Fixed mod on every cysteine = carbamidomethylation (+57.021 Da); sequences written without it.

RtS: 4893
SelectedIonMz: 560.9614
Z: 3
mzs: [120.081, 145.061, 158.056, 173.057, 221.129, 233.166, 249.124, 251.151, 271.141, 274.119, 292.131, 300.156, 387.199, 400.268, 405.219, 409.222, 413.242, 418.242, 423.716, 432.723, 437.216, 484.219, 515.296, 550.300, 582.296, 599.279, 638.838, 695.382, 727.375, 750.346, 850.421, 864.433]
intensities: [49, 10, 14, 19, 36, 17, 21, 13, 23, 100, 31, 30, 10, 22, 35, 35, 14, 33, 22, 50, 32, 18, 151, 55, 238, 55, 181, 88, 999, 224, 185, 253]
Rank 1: [Carbamyl]-TFIIGELHPDDRPK
Est. probability: 0.85
Close rivals: n/a
PTMs: carbamylation on the N-terminus
Share of listed intensity explained: 76%
Bonds covered: 8 of 13
Protein: Cytochrome b5 (CYB5A, P00167)
Protein positions: 78-91
Taxon: Homo sapiens
Order not shown by the fragments: G5-L7, P9-D10, R12-K14
Identified fragments:
- 120.081: imm. F
- 145.061: b(1)
- 251.151: int(LH)
- 274.119: b(2)-H2O
- 292.131: b(2)
- 300.156: int(IGE)
- 400.268: y(3)
- 405.219: b(3)
- 413.242: int(IIGE)
- 423.716: y(7)-H2O^2+
- 432.723: y(7)^2+
- 437.216: int(GELH)
- 484.219: int(PDDR)
- 515.296: y(4)
- 582.296: y(10)^2+
- 638.838: y(11)^2+
- 695.382: y(12)^2+
- 727.375: y(6)
- 864.433: y(7)

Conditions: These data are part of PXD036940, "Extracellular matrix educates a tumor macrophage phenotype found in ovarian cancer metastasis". Taxonomy: Homo sapiens. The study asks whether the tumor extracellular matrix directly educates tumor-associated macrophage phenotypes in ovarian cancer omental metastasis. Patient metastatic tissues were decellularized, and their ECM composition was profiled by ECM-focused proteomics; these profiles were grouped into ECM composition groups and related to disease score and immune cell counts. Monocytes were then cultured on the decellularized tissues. Experimental condition: clinical group: ovarian cancer metastasis; extract: ECM enrichment, urea solubilization, trypsin digest. Proteins were cut into peptides with trypsin. The mass spectrometer used for acquisition was Q Exactive.